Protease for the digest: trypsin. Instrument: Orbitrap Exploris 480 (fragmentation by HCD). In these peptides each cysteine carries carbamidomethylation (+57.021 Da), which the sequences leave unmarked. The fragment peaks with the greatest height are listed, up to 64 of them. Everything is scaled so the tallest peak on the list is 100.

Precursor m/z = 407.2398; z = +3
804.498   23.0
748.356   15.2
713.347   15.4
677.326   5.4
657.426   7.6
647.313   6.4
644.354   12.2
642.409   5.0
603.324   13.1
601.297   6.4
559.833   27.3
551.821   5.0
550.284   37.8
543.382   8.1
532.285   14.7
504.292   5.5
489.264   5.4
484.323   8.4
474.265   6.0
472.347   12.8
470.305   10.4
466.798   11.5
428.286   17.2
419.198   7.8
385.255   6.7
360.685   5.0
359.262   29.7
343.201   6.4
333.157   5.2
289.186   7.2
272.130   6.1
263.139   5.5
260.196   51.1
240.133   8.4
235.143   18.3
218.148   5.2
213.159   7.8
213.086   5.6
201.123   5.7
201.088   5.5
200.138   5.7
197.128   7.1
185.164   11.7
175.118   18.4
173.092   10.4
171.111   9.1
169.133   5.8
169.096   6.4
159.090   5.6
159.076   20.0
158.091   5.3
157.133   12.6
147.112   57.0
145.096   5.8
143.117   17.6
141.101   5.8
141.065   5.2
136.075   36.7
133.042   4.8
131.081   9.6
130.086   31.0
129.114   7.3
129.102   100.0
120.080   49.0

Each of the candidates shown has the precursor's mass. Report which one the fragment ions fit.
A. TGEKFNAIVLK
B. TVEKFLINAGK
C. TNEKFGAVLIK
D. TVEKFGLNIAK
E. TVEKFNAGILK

Choice A (TGEKFNAIVLK).

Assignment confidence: secure
Ions assigned: [(120.080, "imm. F"), (129.102, "y1-18"), (130.086, "y1-17"), (131.081, "a2"), (141.065, "b2-18"), (147.112, "y1"), (159.076, "b2"), (260.196, "y2"), (359.262, "y3"), (466.798, "y8^2"), (472.347, "y4"), (543.382, "y5"), (559.833, "y10^2"), (657.426, "y6"), (677.326, "b6"), (748.356, "b7"), (804.498, "y7")]